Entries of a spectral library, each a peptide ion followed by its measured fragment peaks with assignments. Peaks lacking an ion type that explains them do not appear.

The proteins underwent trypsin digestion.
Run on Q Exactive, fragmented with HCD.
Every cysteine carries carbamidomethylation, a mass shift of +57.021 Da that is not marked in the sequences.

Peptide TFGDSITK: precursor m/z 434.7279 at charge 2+
74.061|644 a1; 84.081|285 immonium K-NH3; 86.097|965 immonium L/I; 88.040|82 immonium D; 120.081|528 immonium F;
129.103|377 y1-H2O; 130.087|222 y1-NH3; 147.113|287 y1; 173.129|120 SI-CO internal; 201.124|77 SI internal;
215.139|94 IT internal; 221.129|1000 a2; 230.150|60 y2-H2O; 248.161|323 y2; 260.088|93 GDS internal;
302.171|42 SIT internal; 448.277|119 y4; 620.326|268 y6; 767.397|50 y7
Confidence in the match: very strong

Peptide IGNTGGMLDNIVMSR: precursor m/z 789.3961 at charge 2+
143.118|191 a2; 171.113|390 b2; 175.119|512 y1; 216.098|301 TGG internal; 262.151|198 y2;
273.120|170 GNT internal; 285.156|198 b3; 393.192|404 y3; 492.261|470 y4; 605.346|177 y5;
719.388|740 y6; 834.415|807 y7; 947.499|778 y8; 1078.538|281 y9; 1135.562|535 y10;
1192.583|1000 y11; 1293.635|320 y12
Confidence in the match: very strong